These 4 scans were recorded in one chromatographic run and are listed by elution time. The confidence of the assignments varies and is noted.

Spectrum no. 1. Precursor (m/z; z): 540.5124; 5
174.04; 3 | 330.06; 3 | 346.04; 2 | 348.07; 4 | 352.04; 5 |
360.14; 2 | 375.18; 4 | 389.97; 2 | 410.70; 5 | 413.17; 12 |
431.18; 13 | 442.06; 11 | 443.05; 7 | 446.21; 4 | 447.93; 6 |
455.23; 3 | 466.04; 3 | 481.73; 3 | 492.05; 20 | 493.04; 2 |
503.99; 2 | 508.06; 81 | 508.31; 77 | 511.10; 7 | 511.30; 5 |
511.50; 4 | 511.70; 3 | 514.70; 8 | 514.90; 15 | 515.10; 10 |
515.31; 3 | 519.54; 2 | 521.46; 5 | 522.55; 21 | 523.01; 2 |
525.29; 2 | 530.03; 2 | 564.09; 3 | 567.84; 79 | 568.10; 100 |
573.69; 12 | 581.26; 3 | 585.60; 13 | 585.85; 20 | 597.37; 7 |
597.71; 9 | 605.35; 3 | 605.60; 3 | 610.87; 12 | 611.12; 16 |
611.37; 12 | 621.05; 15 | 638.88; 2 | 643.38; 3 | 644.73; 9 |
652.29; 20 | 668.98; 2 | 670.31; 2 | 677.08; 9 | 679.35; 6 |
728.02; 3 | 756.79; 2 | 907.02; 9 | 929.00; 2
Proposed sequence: unknown

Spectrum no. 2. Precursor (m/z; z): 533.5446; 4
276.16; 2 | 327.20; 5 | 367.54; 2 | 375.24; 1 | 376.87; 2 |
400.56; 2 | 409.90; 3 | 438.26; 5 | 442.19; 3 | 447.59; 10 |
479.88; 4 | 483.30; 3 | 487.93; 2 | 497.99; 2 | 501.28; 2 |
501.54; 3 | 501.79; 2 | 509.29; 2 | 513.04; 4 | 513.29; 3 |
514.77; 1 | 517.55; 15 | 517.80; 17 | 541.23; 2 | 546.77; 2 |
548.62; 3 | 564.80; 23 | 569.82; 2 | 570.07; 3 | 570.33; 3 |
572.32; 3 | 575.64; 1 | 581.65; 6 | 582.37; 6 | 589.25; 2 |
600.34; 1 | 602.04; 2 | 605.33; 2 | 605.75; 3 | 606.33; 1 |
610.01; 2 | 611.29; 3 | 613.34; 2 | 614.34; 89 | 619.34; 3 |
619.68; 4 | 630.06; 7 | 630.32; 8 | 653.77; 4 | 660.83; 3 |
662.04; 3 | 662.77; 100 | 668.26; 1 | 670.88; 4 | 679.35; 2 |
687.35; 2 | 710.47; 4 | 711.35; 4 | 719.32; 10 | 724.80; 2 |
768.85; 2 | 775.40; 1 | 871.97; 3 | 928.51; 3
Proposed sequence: RNIVVKTVEM[+15.9949]RDGEVIKE
P(correct): 0.90
Modifications: oxidation on M10; Monoisotopic mass: 2130.1467 Da; Explained intensity: 21%; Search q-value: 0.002
Annotation:
precursor-CH4SO++++ isotope 517.80
precursor-CH4SO++++ 517.55
b5+ 582.37
b15+++ 581.65
b16+++ isotope 619.68
y12++ 711.35
b6+ 710.47
b15++ 871.97
b17+++ 662.04
b16+++ 619.34
b16++ 928.51
y10++ 611.29
y11++ 660.83
b4+ 483.30
b14+++ 548.62
y9++ 546.77
y12-CH4SO++ 679.35
y2+ 276.16
y9-CH4SO++ 514.77
y13++ 775.40

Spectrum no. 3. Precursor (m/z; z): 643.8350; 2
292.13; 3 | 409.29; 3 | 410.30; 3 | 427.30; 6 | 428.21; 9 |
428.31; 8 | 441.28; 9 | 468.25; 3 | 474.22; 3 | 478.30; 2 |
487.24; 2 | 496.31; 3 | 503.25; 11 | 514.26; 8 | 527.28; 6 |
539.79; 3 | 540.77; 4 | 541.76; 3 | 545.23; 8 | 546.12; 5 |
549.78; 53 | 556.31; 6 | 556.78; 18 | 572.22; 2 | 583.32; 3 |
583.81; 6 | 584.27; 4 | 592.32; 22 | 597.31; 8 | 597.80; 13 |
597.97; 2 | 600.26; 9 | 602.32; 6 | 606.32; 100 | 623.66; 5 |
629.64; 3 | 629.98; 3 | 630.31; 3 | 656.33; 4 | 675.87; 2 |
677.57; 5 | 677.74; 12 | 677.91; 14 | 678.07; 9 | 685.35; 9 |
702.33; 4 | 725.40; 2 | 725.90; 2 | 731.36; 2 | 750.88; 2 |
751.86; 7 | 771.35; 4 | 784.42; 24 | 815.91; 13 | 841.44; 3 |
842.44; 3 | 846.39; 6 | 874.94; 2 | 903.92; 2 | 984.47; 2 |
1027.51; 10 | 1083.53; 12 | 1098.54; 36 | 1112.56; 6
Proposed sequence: KVNVDEVGGEALG
P(correct): 0.99
Modifications: none; Monoisotopic mass: 1285.6514 Da; Explained intensity: 57%; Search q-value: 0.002
Annotation:
b12++ 606.32
b11++ 549.78
b11+ 1098.54
b7+ 784.42
b12-NH3++ 597.80
y6+ 503.25
b10+ 1027.51
b6+ 685.35
b4+ 441.28
y5-H2O+ 428.21
b12-H2O++ 597.31
b10++ 514.26
b5+ 556.31
y7+ 602.32
y9+ 846.39
b11-H2O++ 540.77
b8+ isotope 842.44
b8+ 841.44
y8+ 731.36

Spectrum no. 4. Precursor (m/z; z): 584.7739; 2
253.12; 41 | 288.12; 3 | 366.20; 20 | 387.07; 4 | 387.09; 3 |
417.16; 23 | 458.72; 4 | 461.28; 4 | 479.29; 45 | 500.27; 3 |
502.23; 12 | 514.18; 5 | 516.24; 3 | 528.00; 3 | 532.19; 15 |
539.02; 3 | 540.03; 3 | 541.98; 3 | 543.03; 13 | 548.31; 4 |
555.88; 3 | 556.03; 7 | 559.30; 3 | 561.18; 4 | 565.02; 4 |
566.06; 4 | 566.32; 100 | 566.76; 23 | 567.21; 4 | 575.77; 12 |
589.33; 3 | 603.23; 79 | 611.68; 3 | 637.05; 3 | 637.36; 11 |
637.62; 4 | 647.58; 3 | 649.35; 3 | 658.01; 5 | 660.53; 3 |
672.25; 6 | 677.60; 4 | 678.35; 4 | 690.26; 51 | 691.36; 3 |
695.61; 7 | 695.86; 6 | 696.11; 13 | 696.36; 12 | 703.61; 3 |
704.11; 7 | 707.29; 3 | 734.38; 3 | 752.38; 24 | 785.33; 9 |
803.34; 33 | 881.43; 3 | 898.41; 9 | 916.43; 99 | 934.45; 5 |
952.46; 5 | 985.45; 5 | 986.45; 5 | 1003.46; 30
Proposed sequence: SEAEDASLLSF
P(correct): 0.99
Modifications: none; Monoisotopic mass: 1167.5295 Da; Explained intensity: 77%; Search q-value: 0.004
Annotation:
y5+ 566.32
b9+ 916.43
b6+ 603.23
b7+ 690.26
y4+ 479.29
y2+ 253.12
b8+ 803.34
b10+ 1003.46
y7+ 752.38
b4+ 417.16
y3+ 366.20
b5+ 532.19
precursor-H2O++ 575.77
y6+ 637.36
b8-H2O+ 785.33
b9-H2O+ 898.41
b7-H2O+ 672.25
b5-H2O+ 514.18
b10-H2O+ isotope 986.45
b10-H2O+ 985.45
y9+ 952.46
y9-H2O+ 934.45
y5-H2O+ 548.31
y4-H2O+ 461.28
y8+ 881.43
y7-H2O+ 734.38
b3+ 288.12

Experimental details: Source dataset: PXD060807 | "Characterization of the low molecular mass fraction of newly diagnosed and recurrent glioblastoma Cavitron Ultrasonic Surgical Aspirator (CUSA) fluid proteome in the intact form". This one is from Homo sapiens. Pilot peptidomic study of the low molecular mass (<10 kDa) fraction of ultrasonic surgical aspirator (CUSA) fluid from newly diagnosed and recurrent glioblastoma. Fluid was pooled by tumor state and collection zone: tumor core, the 5-ALA fluorescent periphery and the non-fluorescent periphery. Each of the six pools was analysed intact by LC-MS in technical triplicate. CUSA fluid centrifuged and pooled; 50 µg protein diluted in 0.1% formic acid and filtered through a 10 kDa FASP device; filtrate lyophilized and analysed undigested by nanoLC C18, Orbitrap Elite positive ESI, top-20 CID DDA. Conditions of this sample: material: CUSA fluid from tumor core; clinical group: newly diagnosed glioblastoma; extract: <10 kDa filtrate, intact peptides (FASP); pooling: pooled across patients. There was no protease digestion in this experiment. Instrument of acquisition: LTQ Orbitrap Elite.